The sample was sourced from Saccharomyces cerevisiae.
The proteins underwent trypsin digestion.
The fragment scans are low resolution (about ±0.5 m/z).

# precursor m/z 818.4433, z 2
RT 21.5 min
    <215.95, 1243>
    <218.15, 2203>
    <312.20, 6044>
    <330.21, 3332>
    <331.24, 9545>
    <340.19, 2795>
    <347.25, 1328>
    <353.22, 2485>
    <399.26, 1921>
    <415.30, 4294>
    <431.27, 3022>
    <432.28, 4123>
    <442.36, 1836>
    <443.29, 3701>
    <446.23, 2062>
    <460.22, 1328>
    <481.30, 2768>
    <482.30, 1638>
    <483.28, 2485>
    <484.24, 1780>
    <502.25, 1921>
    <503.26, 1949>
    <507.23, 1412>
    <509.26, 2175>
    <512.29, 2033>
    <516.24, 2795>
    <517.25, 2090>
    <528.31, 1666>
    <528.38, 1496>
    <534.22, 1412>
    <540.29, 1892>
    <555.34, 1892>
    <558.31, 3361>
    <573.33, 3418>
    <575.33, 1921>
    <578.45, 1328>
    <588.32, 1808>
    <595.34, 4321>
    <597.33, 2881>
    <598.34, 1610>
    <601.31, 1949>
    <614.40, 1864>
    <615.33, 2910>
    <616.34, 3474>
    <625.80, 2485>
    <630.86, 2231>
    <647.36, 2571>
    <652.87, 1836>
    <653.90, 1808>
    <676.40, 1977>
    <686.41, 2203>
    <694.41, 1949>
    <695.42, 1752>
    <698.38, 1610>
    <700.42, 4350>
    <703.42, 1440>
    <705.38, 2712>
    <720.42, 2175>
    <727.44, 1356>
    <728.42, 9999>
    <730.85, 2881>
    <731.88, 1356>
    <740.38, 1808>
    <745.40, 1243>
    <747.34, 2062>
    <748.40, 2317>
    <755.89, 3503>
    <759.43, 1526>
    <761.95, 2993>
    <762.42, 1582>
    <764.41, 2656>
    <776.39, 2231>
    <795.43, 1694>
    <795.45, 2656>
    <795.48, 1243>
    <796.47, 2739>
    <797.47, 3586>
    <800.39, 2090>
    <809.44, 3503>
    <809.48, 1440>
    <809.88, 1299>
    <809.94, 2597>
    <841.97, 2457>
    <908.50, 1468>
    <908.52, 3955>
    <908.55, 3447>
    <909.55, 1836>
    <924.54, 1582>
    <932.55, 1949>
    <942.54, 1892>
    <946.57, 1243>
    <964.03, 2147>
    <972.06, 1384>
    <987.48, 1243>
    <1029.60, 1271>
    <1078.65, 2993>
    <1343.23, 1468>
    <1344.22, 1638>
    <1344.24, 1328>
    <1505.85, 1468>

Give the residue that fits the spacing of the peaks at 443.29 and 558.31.
For a gap of 115.02, the match is aspartate (D), with residue mass 115.03.

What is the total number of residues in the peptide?
Residue count: 15.

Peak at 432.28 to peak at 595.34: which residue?
The gap is 163.06, which matches tyrosine (Y), residue mass 163.06.

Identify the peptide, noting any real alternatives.
ISELDGILTVYTPSK [99%]

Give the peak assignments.
728.42  b7+
331.24  y3+
312.20  b3-H2O+
595.34  y5+
415.30  a4+ or y4-NH3+
432.28  y4+
908.52  y8+
443.29  b4+
809.44  p-H2O++
558.31  b5+
330.21  b3+
761.95  y14++
1078.65  y10+
615.33  b6+
597.33  b6-H2O+
795.45  y7+
676.40  y6-H2O+
694.41  y6+
540.29  b5-H2O+
942.54  b9+
924.54  b9-H2O+
1505.85  y14-NH3+

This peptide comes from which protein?
Pleckstrin homology domain protein OPY1 (OPY1, P38271), residues 105 to 119.